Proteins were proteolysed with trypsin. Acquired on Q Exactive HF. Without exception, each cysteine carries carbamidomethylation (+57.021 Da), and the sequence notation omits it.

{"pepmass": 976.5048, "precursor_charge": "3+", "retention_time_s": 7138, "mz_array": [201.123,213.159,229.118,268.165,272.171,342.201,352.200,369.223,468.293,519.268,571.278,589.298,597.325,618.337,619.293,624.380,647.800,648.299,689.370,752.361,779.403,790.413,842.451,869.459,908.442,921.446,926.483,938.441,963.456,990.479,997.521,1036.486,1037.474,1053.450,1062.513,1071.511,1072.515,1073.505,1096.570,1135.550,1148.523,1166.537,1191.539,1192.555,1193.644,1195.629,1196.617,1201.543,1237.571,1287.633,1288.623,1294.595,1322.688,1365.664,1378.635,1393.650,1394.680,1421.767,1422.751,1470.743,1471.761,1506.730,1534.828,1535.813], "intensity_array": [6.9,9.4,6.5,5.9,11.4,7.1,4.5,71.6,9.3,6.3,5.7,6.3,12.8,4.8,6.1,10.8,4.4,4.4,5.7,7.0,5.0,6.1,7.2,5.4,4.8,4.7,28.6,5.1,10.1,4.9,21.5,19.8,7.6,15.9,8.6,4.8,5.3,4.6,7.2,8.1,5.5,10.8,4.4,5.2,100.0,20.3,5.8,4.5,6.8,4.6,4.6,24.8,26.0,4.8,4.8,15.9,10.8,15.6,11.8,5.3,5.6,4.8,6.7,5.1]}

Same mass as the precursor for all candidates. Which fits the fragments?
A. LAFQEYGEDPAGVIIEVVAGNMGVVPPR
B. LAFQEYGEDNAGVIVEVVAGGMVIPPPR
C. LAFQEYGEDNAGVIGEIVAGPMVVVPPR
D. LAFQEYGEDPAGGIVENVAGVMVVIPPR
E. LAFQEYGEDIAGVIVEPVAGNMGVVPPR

The answer is LAFQEYGEDIAGVIVEPVAGNMGVVPPR, option E.

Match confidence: 99%
Matched peaks: y2+ (272.17); y3+ (369.22); y4+ (468.29); y6+ (624.38); y8+ (869.46); y9+ (926.48); y10+ (997.52); y12+ (1193.64); y12++ (597.33); y13+ (1322.69); y14+ (1421.77); y15+ (1534.83); b5+ (589.30); b6+ (752.36); b9+ (1053.45); b10+ (1166.54); b11+ (1237.57); b12+ (1294.60); b13+ (1393.65); b14+ (1506.73); y3-NH3+ (352.20); b10-H2O+ (1148.52); a13+ (1365.66); internal DI-CO (201.12); internal DI (229.12); internal PVA (268.17)
Probable second peptide in the scan: LVEVQQTSAMLTTFNEVDMTAVMNVR, 3+, precursor 976.48. Ions: b2+ (213.16); b3+ (342.20); y4+ (519.27); y5+ (618.34); y6+ (689.37); y9+ (1036.49); y12+ (1378.64)